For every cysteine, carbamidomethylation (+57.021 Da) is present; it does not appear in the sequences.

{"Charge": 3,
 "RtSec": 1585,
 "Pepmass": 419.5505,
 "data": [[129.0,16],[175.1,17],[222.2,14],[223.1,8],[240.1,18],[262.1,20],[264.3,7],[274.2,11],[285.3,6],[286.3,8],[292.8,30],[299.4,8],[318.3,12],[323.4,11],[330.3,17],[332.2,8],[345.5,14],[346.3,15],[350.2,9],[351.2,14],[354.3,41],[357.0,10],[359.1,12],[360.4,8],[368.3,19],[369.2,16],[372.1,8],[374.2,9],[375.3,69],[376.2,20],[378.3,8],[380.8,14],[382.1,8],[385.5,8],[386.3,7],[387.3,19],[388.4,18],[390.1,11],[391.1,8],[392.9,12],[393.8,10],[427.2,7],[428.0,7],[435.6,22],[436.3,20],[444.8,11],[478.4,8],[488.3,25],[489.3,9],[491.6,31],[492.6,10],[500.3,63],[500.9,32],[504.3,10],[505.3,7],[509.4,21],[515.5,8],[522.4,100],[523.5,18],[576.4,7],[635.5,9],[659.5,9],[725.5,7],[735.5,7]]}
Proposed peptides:
1) (pyro)-QKEQTHFTVR, 99%
Monoisotopic mass: 1255.6309 Da
Precursor mass error: -1.0 ppm
Share of listed intensity explained: 41%
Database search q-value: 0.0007
Protein: Large ribosomal subunit protein bL12m (Mrpl12, D3ZXF9)
Protein positions: 202-211
Stretches of unproven order: Q1-K2
Fragment matches:
mz,ion
175.1,y1+
222.2,b2-H2O+
274.2,y2+
330.3,y5++
351.2,b3-H2O+
368.3,b6++
375.3,y3+
376.2,y3+ isotope
380.8,y6++
444.8,y7++
500.3,y8-H2O++
504.3,y4-H2O+
509.4,y8++
522.4,y4+
523.5,y4+ isotope
659.5,y5+

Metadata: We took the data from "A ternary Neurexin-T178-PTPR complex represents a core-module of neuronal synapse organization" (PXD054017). The study's record names Mus musculus and Rattus norvegicus. Experimental condition: material: brain membrane fraction; treatment: affinity purification with anti-GRM4; method: Orbitrap Elite, CID top10. The protein sample was treated with trypsin for digestion. Peptides were fragmented with CID. Low-resolution MS/MS; allow 0.5 m/z on fragment masses.